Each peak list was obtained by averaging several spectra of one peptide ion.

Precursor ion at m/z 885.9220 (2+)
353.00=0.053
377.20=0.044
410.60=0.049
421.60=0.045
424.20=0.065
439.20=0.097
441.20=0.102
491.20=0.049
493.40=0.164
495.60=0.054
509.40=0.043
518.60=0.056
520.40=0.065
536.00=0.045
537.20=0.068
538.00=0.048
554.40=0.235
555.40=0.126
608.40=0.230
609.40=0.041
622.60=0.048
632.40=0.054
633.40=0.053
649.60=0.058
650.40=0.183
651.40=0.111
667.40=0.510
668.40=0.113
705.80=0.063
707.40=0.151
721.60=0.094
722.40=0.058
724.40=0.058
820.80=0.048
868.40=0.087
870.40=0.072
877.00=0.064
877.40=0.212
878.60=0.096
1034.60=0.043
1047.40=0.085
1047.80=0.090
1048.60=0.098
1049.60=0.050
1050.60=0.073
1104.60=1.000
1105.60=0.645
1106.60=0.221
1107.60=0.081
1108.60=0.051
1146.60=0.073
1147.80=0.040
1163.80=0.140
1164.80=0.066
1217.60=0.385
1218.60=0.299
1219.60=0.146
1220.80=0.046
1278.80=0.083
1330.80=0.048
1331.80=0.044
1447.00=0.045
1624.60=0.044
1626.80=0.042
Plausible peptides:
#1 DPNNLIGYYIDSC[Carbamidomethyl]VK	99%
Elemental formula: C78H119N19O26S
Monoisotopic mass: 1769.8294 Da
Backbone bonds with an ion: 7 of 14
Order not shown by the fragments: D1-N4, S12-K15
Peak annotations: y4 = 493.40, y5 = 608.40, y6 = 721.60, y8 = 1047.80, y9 = 1104.60, y10 = 1217.60, y11 = 1330.80, b4 = 441.20, b5 = 554.40, b6 = 667.40, b7 = 724.40, b9 = 1050.60, b10 = 1163.80, b11 = 1278.80, b4-NH3 = 424.20, b5-NH3 = 537.20, b6-H2O = 649.60, b6-NH3 = 650.40, b7-NH3 = 707.40, b8-NH3 = 870.40, b10-NH3 = 1146.60, precursor-H2O++ = 877.00, b6 isotope = 668.40, y6 isotope = 722.40, y9 isotope = 1105.60, b10 isotope = 1164.80, y10 isotope = 1218.60, y11 isotope = 1331.80

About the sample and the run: The sample was obtained from Danio rerio. The fragments were produced by CID. Fragments were measured at unit resolution, so match them within 0.5 m/z.